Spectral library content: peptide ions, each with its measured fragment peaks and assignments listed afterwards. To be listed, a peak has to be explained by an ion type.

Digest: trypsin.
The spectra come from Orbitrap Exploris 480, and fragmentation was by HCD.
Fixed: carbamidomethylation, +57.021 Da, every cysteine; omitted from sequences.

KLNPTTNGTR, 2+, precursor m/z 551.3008
746.3747 100% "y7"
860.4166 75% "y8"
973.5003 39% "y9"
338.2167 12% "b3-H2O"
649.3222 12% "y6"
356.2287 11% "b3"
373.6915 11% "y7²⁺"
224.1746 11% "b2-H2O"
339.2007 10% "b3-NH3"
175.1181 10% "y1"
548.2756 8% "y5"
242.1832 7% "b2"
843.3937 7% "y8-NH3"
729.3499 6% "y7-NH3"
728.3604 5% "y7-H2O"
542.7893 5% "p-NH3²⁺"
333.1884 4% "y3"
447.2301 4% "y4"
214.1903 4% "a2"
225.1591 3% "b2-NH3"
430.7156 3% "y8²⁺"
228.1319 2% "int(LN)"
422.1976 2% "y8-NH3²⁺"
842.4081 2% "y8-H2O"
631.3074 2% "y6-H2O"
542.2982 2% "p-H2O²⁺"
158.0914 2% "y1-NH3"
212.1018 2% "int(NP)"
112.0861 2% "Imm-R-NH3"
Reliability: 99%

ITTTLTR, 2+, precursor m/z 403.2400
591.3426 100% "y5"
692.3892 82% "y6"
187.1429 47% "a2"
490.2946 31% "y4"
215.1378 20% "b2"
175.1198 15% "y1"
389.2488 14% "y3"
197.1268 10% "b2-H2O"
259.1391 9% "y2-NH3"
276.1657 8% "y2"
674.3799 7% "y6-H2O"
185.0907 5% "int(TT-H2O)"
573.3320 5% "y5-H2O"
298.1749 5% "b3-H2O"
203.1023 4% "int(TT)"
372.2209 4% "y3-NH3"
574.3194 4% "y5-NH3"
158.0910 3% "y1-NH3"
112.0866 3% "Imm-R-NH3"
473.2658 2% "y4-NH3"
286.1403 2% "int(TTT-H2O)"
304.1497 2% "int(TTT)"
399.2222 1% "b4-H2O"
287.1707 1% "y5-H2O²⁺"
417.2295 1% "b4"
472.2857 1% "y4-H2O"
Reliability: 99%

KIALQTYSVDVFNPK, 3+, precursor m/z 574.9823
136.0750 100% "Imm-Y"
719.3674 55% "y6"
244.1642 53% "y2"
905.4724 35% "y8"
129.1015 27% "y1-H2O"
505.2755 25% "y4"
655.4106 21% "b6"
120.0800 19% "Imm-F"
604.3441 19% "y5"
637.3989 18% "b6-H2O"
358.2047 17% "y3"
818.4415 16% "y7"
187.1060 14% "int(SV)"
159.1116 14% "int(SV-CO)"
554.3602 13% "b5"
887.4906 12% "b8-H2O"
341.1814 10% "y3-NH3"
302.1340 10% "int(SVD)"
215.1016 9% "int(VD)"
185.1280 9% "int(IA)"
313.1849 9% "int(ALQ)"
426.3071 8% "b4"
147.1122 8% "y1"
226.1544 7% "y2-H2O"
537.3422 7% "b5-NH3"
638.3923 7% "b6-NH3"
262.1169 6% "int(FN)"
212.1005 5% "int(NP)"
488.2479 5% "y4-NH3"
319.2036 5% "b6-H2O²⁺"
627.4205 5% "a6"
313.2243 5% "b3"
414.2335 5% "int(ALQT)"
242.1491 5% "int(LQ)"
398.3103 5% "a4"
401.2006 4% "int(SVDV)"
328.2094 3% "b6²⁺"
1119.6041 3% "b10"
362.1698 3% "int(DVF)"
277.6862 3% "b5²⁺"
Reliability: 99%

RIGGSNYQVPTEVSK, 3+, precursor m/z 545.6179
136.0749 100% "Imm-Y"
585.3068 90% "b6"
660.3525 77% "y6"
876.4275 35% "b8"
748.3685 24% "b7"
330.6799 23% "y6²⁺"
328.1483 21% "int(PTE)"
129.1015 19% "y1-H2O"
759.4194 18% "y7"
720.3752 17% "a7"
427.2159 16% "int(VPTE)"
848.4321 14% "a8"
234.1436 11% "y2"
563.3004 11% "y5"
310.1379 10% "int(PTE-H2O)"
947.5014 10% "a9"
374.6879 10% "b7²⁺"
557.3104 10% "a6"
471.2651 10% "b5"
333.2119 8% "y3"
181.0959 8% "int(PT-H2O)"
462.2530 8% "y4"
292.1277 8% "int(YQ)"
199.1065 7% "int(PT)"
384.2348 7% "b4"
147.1118 7% "y1"
171.1119 7% "int(IG)"
975.4989 5% "b9"
642.3434 5% "y6-H2O"
870.4545 5% "y8-NH3"
859.4041 4% "b8-NH3"
430.2041 4% "b8-NH3²⁺"
216.1330 4% "y2-H2O"
130.0857 4% "y1-NH3"
270.1907 3% "b2"
231.0954 3% "int(TE)"
Reliability: 99%

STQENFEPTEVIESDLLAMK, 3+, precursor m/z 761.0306
906.4553 100% "y8"
1019.5388 67% "y9"
777.4150 58% "y7"
349.1885 47% "y3"
836.3361 34% "b7"
328.1496 30% "int(EPT)"
147.1120 29% "y1"
310.1381 28% "int(EPT-H2O)"
181.0959 26% "int(PT-H2O)"
462.2709 25% "y4"
120.0801 24% "Imm-F"
278.1519 23% "y2"
707.2908 22% "b6"
1118.6074 22% "y10"
575.3538 20% "y5"
445.1913 16% "int(IESD)"
129.1016 16% "y1-H2O"
888.4475 15% "y8-H2O"
1163.4885 15% "b10"
199.1067 15% "int(PT)"
243.1322 14% "int(IE)"
446.1875 14% "b4"
819.3149 14% "b7-NH3"
189.0857 14% "b2"
1247.6539 13% "y11"
560.2268 12% "b5"
391.1580 12% "int(ENF)"
171.0748 12% "b2-H2O"
258.1060 10% "int(QE)"
215.1384 10% "int(IE-CO)"
171.1121 10% "int(PT-CO)"
1146.4608 10% "b10-NH3"
818.3240 10% "b7-H2O"
130.0855 10% "y1-NH3"
299.1339 10% "b3-H2O"
161.0911 10% "a2"
316.1487 9% "int(SDL)"
689.2792 9% "b6-H2O"
332.1059 9% "int(ESD)"
231.0956 8% "int(TE)"
1445.7603 8% "y13"
372.1493 8% "int(QEN)"
543.2063 7% "b5-NH3"
1145.4644 7% "b10-H2O"
277.1180 7% "int(FE)"
1016.4272 7% "b9-H2O"
Reliability: 99%

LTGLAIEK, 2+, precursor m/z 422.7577
630.3779 100% "y6"
147.1118 95% "y1"
187.1429 94% "a2"
731.4249 85% "y7"
129.1015 65% "y1-H2O"
242.1483 63% "int(GLA)"
276.1541 52% "y2"
258.1435 47% "y2-H2O"
343.1954 46% "int(TGLA)"
460.2740 44% "y4"
389.2372 41% "y3"
215.1375 39% "b2"
130.0854 38% "y1-NH3"
272.1588 27% "b3"
254.1489 20% "b3-H2O"
171.1116 19% "int(GL)"
157.1327 17% "int(LA-CO)"
185.1273 16% "int(LA)"
456.2779 15% "b5"
355.2329 14% "int(GLAI)"
428.2834 13% "a5"
197.1273 13% "b2-H2O"
573.3558 10% "y5"
143.1154 10% "int(GL-CO)"
713.4163 8% "y7-H2O"
159.0753 7% "int(TG)"
Reliability: 99%